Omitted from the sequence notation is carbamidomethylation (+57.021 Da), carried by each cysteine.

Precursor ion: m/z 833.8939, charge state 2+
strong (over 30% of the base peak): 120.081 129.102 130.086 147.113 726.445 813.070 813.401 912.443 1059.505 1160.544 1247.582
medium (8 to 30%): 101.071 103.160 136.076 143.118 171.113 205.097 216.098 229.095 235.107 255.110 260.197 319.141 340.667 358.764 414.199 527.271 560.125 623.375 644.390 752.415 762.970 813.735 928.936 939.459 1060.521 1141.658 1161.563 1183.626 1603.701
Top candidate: FGNTSTFCEYTVIK (high, 99%)
PTMs: only the fixed ones; Elemental formula: C75H111N17O24S; Monoisotopic mass: 1665.7709 Da; Precursor mass error: +1.4 ppm; Share of listed intensity explained: 56%; Organism: Homo sapiens
Fragment assignments: y1 at 147.113 | y2 at 260.197 | y5 at 623.375 | y6 at 752.415 | y7 at 912.443 | y8 at 1059.505 | y9 at 1160.544 | y10 at 1247.582 | b2 at 205.097 | b3 at 319.141 | y1-H2O at 129.102 | y1-NH3 at 130.086 | int(NT) at 216.098 | Imm-F at 120.081 | Imm-Y at 136.076

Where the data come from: The sample originates from Homo sapiens. Conditions of this sample: method: Q Exactive, LC-MS/MS. The experiment used HCD for fragmentation.